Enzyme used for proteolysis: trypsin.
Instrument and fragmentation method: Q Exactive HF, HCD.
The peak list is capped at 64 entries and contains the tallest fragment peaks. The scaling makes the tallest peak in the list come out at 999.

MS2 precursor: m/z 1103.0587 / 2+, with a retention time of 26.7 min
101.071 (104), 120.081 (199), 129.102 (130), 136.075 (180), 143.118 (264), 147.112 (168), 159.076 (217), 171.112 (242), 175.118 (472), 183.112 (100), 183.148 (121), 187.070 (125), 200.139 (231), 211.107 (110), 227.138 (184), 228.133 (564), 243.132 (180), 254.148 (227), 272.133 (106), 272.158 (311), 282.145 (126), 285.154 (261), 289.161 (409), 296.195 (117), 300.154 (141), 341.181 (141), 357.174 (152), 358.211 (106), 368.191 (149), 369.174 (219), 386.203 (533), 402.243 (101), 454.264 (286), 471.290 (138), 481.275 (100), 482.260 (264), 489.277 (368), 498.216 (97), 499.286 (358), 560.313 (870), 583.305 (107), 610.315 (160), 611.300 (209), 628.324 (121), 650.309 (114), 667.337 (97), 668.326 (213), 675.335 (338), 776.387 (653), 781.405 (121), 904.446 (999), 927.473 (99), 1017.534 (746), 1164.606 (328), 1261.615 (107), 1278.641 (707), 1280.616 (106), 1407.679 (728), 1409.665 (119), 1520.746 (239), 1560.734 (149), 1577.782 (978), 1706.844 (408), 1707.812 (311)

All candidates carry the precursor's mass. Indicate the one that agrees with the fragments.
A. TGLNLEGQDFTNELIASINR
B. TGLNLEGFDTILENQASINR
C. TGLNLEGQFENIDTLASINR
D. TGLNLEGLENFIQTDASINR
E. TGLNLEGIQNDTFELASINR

Option D.

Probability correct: 99%
Matched peaks: 101.07 [imm. Q] | 120.08 [imm. F] | 143.12 [internal GL-CO] | 159.08 [b2] | 171.11 [internal GL] | 175.12 [y1] | 187.07 [internal EG] | 200.14 [internal LN-CO] | 228.13 [internal LN] | 243.13 [internal LE] | 254.15 [b3-H2O] | 272.13 [y2-NH3] | 272.16 [b3] | 282.15 [internal LEG-H2O] | 285.15 [internal GLN] | 289.16 [y2] | 300.15 [internal LEG] | 357.17 [internal NLE] | 368.19 [b4-H2O] | 369.17 [b4-NH3] | 386.20 [b4] | 402.24 [y3] | 471.29 [a5] | 481.28 [b5-H2O] | 482.26 [b5-NH3] | 489.28 [y4] | 499.29 [b5] | 560.31 [y5] | 610.32 [b6-H2O] | 611.30 [b6-NH3] | 628.32 [b6] | 667.34 [b7-H2O] | 668.33 [b7-NH3] | 675.34 [y6] | 776.39 [y7] | 781.41 [b8-NH3] | 904.45 [y8] | 927.47 [b9] | 1017.53 [y9] | 1164.61 [y10] | 1261.62 [y11-NH3] | 1278.64 [y11] | 1407.68 [y12] | 1520.75 [y13] | 1577.78 [y14] | 1706.84 [y15]